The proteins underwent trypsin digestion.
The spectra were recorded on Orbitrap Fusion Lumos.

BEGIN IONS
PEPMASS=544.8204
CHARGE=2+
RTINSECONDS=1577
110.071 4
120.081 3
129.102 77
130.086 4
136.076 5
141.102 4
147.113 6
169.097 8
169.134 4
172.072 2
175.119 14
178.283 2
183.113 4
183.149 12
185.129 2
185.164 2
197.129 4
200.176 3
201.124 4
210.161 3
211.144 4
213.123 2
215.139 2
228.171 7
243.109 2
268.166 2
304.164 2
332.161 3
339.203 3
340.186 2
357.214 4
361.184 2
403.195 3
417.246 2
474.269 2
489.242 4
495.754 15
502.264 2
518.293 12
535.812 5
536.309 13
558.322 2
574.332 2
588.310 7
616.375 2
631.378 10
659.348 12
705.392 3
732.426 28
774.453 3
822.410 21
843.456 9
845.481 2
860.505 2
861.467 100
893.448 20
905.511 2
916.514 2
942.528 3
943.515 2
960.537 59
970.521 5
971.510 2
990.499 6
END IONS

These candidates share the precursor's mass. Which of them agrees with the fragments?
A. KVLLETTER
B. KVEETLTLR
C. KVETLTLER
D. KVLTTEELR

KVETLTLER, labeled C. Looking at matched b and y ions, we get 5 for A, 6 for B, 10 for C and 5 for D.

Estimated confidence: very high, 99%
Peak labels:
  175.119 y1
  304.164 y2
  417.246 y3
  518.293 y4
  631.378 y5
  732.426 y6
  861.467 y7
  960.537 y8
  228.171 b2
  357.214 b3
  843.456 y7-H2O
  942.528 y8-H2O
  943.515 y8-NH3
  210.161 b2-H2O
  211.144 b2-NH3
  339.203 b3-H2O
  340.186 b3-NH3
  200.176 a2
  535.812 prec-H2O 2+
  536.309 prec-NH3 2+
  197.129 TL-H2O internal
  215.139 TL internal